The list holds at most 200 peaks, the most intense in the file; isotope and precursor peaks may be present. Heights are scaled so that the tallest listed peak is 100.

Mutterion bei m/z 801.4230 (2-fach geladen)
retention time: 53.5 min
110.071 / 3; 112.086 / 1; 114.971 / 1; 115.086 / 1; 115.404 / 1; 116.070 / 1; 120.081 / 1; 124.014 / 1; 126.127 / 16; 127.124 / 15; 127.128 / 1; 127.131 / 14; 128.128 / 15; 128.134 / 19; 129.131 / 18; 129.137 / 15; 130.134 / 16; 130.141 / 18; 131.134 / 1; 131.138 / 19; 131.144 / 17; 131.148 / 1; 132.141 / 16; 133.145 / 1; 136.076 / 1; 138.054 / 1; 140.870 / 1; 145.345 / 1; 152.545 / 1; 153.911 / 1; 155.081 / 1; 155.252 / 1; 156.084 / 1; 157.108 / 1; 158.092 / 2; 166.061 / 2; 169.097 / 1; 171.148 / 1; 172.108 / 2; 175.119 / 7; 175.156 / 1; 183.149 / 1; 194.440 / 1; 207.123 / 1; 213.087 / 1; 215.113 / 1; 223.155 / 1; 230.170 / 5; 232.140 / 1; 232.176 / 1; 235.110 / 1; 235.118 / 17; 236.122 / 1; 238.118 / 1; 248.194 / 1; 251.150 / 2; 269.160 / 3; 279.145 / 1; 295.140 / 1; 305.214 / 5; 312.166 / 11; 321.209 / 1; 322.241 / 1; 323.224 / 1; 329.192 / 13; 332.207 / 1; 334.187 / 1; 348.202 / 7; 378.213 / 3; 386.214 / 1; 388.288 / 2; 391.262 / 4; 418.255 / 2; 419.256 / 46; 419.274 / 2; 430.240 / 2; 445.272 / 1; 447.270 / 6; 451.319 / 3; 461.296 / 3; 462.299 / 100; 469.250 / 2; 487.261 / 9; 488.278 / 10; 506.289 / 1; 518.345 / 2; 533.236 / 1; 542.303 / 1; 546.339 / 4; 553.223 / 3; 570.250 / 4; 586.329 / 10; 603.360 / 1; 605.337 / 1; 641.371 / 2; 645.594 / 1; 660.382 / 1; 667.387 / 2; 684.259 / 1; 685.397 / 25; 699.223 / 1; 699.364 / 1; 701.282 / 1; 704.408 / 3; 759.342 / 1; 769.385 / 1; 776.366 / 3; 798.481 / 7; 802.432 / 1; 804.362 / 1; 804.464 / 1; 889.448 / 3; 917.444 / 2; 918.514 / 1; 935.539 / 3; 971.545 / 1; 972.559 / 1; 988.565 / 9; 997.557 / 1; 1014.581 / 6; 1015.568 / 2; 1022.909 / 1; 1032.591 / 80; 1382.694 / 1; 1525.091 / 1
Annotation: 110.071 Imm-H, 112.086 Imm-R-17, 126.127 reporter ion, 127.124 reporter ion, 127.128 reporter ion, 127.131 reporter ion, 128.128 reporter ion, 128.134 reporter ion, 129.131 reporter ion, 129.137 reporter ion, 130.134 reporter ion, 130.141 reporter ion, 131.134 reporter ion, 131.138 reporter ion, 131.144 reporter ion, 131.148 reporter ion, 132.141 reporter ion, 133.145 reporter ion, 155.081 int PG, 157.108 y(1)-18, 158.092 y(1)-17, 175.119 y(1), 207.123 int PH-28, 215.113 y(2)-17, 223.155 int HI-28, 232.140 y(2), 235.118 int PH, 236.122 int PH+i, 251.150 int HI, 305.214 intact tag, 312.166 y(3)-17, 329.192 y(3), 348.202 int PHI, 391.262 a(1), 419.256 b(1), 430.240 y(4), 447.270 int PHIV, 469.250 y(5)-18, 487.261 y(5), 546.339 int PHIVV, 553.223 b(2)-17, 570.250 b(2), 586.329 y(6), 603.360 int PHIVVG, 667.387 y(7)-18, 685.397 y(7), 776.366 a(4), 798.481 y(8), 804.362 b(4), 889.448 a(5), 917.444 b(5), 918.514 y(9)-17, 935.539 y(9), 1014.581 y(10)-18, 1015.568 y(10)-17, 1032.591 y(10)
Possible peptides:
1. [TMTpro]-NC[Trioxidation]PHIVVGTPGR [probable]
Mods: a TMTpro tag on the N-terminus and trioxidation on C2
Formula: C61[13C]7H113N19[15N]2O21S
Theoretical neutral mass: 1600.8316 Da
Backbone bonds with an ion: 11 of 11
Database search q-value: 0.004
From protein: Spliceosome RNA helicase Ddx39b (Ddx39b, Q9Z1N5)
Observed mass: 1600.831 Da
Residues whose order the peaks leave open: none

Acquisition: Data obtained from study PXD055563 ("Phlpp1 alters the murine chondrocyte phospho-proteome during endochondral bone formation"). This one is from Mus musculus. Recorded for this sample: material: chondrocytes; extract: total protein (unenriched); fraction: 09. Proteins were cut into peptides with trypsin. The instrument was Orbitrap Fusion Lumos.